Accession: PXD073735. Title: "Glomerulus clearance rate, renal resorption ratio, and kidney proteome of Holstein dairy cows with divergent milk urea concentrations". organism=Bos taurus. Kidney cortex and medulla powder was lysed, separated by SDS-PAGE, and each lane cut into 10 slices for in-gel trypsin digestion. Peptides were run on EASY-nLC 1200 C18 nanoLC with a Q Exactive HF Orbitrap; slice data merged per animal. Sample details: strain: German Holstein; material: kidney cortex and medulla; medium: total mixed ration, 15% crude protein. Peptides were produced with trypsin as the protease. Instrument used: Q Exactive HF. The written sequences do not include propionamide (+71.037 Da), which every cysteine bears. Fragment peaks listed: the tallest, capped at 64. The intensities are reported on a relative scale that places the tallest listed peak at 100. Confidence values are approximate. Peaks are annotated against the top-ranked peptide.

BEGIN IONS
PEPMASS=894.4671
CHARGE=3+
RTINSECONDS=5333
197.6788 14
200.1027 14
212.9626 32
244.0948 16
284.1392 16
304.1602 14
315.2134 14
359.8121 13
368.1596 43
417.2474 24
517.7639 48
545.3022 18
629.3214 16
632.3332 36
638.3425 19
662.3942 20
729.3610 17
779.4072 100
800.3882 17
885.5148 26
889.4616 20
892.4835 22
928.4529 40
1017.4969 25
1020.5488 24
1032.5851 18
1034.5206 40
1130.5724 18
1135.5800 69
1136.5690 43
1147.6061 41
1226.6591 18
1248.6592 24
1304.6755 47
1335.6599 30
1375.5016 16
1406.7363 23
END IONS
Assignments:
304.1602  y2 +ER
417.2474  y3 +L
545.3022  y4 +Q
632.3332  y5 +S
779.4072  y6 +F
892.4835  y7 +I
1020.5488  y8 +Q
1135.5800  y9 +D
1248.6592  y10 +I
1406.7363  y12 +AS
200.1027  b2 +QA
662.3942  b6
1034.5206  b9 +ENE
517.7639  b9++
1147.6061  b10 +I
638.3425  b11++ +Q
1017.4969  b9-NH3
1130.5724  b10-NH3
629.3214  b11-H2O++
Candidates, best first:
1) QALHLVENEIQASIDQIFSQLER (confidence 99%)
Share of listed intensity explained: 57%; Backbone bonds with an ion: 14 of 22; From protein: Golgi SNAP receptor complex member 2 (GOSR2, F1N652); Observed mass: 2680.379 Da